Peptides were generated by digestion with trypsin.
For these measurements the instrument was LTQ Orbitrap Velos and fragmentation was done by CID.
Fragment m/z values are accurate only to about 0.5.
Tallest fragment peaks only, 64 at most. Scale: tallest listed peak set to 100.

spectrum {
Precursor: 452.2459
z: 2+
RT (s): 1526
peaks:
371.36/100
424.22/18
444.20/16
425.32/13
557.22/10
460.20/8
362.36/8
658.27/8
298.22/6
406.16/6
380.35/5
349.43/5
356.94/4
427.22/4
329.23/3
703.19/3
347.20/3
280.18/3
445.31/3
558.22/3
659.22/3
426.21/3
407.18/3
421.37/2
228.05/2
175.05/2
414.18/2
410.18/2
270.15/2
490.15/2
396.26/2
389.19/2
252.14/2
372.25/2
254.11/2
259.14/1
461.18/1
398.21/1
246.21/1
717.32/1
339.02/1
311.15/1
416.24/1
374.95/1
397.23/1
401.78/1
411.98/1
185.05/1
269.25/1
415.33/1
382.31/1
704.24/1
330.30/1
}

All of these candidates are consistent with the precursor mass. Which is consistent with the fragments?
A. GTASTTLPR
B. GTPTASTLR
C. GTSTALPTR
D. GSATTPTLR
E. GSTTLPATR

E, GSTTLPATR. Per candidate, the matched b and y ions number 2 for A, 4 for B, 7 for C, 4 for D and 10 for E.

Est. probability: 0.99
Matched peaks:
y1	175.05
b3-H2O	228.05
y7-H2O^2+	371.36
y7^2+	380.35
y8^2+	424.22
y4-NH3	427.22
y4	444.20
y4 isotope	445.31
b5	460.20
b5 isotope	461.18
b6 or y5	557.22
y6	658.27
y6 isotope	659.22